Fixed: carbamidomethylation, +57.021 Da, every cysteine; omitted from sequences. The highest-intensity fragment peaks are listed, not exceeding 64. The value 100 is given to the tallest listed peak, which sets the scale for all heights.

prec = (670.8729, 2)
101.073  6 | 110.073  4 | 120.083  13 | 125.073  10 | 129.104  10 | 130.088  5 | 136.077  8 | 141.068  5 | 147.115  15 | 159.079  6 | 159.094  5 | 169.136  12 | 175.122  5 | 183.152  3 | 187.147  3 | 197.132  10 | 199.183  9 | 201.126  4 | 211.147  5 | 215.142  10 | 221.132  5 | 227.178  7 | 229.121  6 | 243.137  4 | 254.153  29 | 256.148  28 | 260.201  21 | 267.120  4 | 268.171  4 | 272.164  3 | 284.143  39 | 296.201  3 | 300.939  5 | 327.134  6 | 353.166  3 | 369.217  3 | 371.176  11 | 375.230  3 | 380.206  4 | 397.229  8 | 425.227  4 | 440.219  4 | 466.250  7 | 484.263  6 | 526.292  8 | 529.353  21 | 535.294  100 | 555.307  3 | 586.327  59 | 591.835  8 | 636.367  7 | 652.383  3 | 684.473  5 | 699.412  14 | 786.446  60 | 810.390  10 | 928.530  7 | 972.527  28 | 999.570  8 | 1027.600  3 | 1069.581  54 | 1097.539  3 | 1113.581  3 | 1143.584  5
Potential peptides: {"GTLPWSLPNDLK": 0.99}
Bond coverage: 9 of 11 | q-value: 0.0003 | Neutral mass: 1339.731 Da | Stretches of unproven order: G1-T2, P8-N9
Matched peaks: 129.104 is y1-H2O, 130.088 is y1-NH3, 141.068 is b2-H2O, 147.115 is y1, 159.079 is b2, 159.094 is Imm-W, 183.152 is LP-CO internal, 187.147 is TL-CO internal, 197.132 is TL-H2O internal, 201.126 is SL internal, 211.147 is LP internal, 215.142 is TL internal, 229.121 is DL internal, 254.153 is b3-H2O, 256.148 is PW-CO internal, 260.201 is y2, 272.164 is b3, 284.143 is PW internal, 327.134 is PND internal, 353.166 is PWS-H2O internal, 369.217 is b4, 371.176 is PWS internal, 375.230 is y3, 397.229 is LPW internal, 440.219 is LPND internal, 484.263 is LPWS internal, 526.292 is y9-H2O++, 535.294 is y9++, 586.327 is y5, 591.835 is y10++, 699.412 is y6, 786.446 is y7, 972.527 is y8, 1069.581 is y9

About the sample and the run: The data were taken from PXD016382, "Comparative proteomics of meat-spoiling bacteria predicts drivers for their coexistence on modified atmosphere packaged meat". The digestion used trypsin. Recorded with HCD fragmentation (instrument: Q Exactive HF-X).